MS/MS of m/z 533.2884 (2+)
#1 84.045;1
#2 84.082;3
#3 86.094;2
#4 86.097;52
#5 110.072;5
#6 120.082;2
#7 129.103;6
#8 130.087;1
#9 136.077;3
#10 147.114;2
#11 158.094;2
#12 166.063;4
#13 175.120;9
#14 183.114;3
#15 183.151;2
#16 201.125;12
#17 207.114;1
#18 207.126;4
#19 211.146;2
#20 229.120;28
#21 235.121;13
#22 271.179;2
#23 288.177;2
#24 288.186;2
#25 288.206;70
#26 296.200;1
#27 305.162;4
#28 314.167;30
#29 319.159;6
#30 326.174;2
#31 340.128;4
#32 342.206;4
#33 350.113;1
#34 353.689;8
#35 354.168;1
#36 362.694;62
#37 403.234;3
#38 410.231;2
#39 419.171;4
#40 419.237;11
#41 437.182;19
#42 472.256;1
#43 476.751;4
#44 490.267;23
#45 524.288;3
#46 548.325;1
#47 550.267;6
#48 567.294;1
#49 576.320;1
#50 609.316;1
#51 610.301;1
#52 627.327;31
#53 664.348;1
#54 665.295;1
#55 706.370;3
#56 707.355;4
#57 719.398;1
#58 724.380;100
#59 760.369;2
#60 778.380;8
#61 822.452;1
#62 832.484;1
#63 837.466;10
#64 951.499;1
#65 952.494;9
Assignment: IN(+0.98)LRLS(+79.97)RL, 80%
Neutral mass: 1064.562 Da
Matched peaks:
imm(L/I)	86.097
a(2)	201.125
b(2)	229.120
y(2)-NH3	271.179
y(2)	288.206
b(3)	342.206
y(5)-H2O++	353.689
y(5)++	362.694
y(6)-H2O++	410.231
y(6)++	419.237
y(3)-H2O	437.182
y(7)++	476.751
prec-H2O++	524.288
y(4)-H2O	550.267
y(5)-H2O	706.370
y(5)-NH3	707.355
y(5)	724.380
b(6)-H2O	760.369
b(6)	778.380
y(6)	837.466
y(7)	952.494

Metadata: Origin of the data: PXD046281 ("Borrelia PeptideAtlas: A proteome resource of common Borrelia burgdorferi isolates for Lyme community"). The biological material was derived from Borreliella burgdorferi. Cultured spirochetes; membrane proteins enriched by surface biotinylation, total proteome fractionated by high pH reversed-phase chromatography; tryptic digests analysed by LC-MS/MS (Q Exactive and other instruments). The sample: run type: fraction series; strain: B31-5A4; extract: total proteome, high pH reversed-phase fractionation; fraction: fraction 2.